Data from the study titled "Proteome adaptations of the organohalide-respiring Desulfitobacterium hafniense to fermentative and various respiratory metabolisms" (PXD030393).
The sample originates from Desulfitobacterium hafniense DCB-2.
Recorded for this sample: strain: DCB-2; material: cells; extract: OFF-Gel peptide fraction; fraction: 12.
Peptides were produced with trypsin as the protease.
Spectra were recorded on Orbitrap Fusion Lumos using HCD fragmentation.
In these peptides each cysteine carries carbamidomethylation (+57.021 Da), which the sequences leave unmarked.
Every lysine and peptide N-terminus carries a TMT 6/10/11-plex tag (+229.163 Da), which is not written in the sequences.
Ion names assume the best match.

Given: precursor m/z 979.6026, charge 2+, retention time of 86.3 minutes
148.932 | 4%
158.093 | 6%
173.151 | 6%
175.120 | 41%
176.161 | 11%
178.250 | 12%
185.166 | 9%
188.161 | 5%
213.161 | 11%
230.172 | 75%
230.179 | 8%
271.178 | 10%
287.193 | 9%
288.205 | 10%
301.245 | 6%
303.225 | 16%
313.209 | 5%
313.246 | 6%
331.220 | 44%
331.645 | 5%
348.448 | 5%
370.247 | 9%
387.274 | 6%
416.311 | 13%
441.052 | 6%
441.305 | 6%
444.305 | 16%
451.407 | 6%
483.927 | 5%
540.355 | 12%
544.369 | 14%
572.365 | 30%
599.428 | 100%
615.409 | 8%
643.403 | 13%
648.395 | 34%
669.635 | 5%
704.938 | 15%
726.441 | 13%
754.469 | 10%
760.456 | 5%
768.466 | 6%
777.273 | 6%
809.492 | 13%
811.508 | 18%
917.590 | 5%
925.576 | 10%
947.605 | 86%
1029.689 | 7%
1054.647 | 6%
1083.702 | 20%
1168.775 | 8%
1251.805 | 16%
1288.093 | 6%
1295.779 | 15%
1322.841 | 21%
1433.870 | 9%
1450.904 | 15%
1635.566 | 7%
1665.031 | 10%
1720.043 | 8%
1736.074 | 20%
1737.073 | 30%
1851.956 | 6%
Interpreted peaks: y(5)+ = 599.428, prec-CH4SO++ = 947.605, tag ion = 230.172, b(1)+ = 331.220, y(1)+ = 175.120, b(3)+ = 572.365, y(10)-CH4SO+ = 1322.841, b(6)-CH4SO+ = 1083.702, y(7)+ = 811.508, a(1)+ = 303.225, y(9)-CH4SO+ = 1251.805, b(2)+ = 444.305, b(8)-CH4SO+ = 1295.779, y(11)-CH4SO+ = 1450.904, a(3)+ = 544.369, b(4)+ = 643.403, b(5)-CH4SO+ = 726.441, a(2)+ = 416.311, y(2)-NH3+ = 271.178, y(2)+ = 288.205, y(3)-NH3+ = 370.247, a(4)+ = 615.409, y(8)+ = 1168.775, y(1)-NH3+ = 158.093, y(3)+ = 387.274
Candidate: TLQAM[Oxidation]KPDLVVIR (confidence 0.99)
Modifications: oxidation on M5 | Chemical formula: C82[13C]8H158N20[15N]2O23S | Calculated mass: 1957.1800 Da | Backbone bonds with an ion: 10 of 12 | From protein: Aspartate carbamoyltransferase catalytic subunit (pyrB, B8FT13) | Residues: 96-108 | Species: Desulfitobacterium hafniense | Stretches of unproven order: P7-D8, L9-V10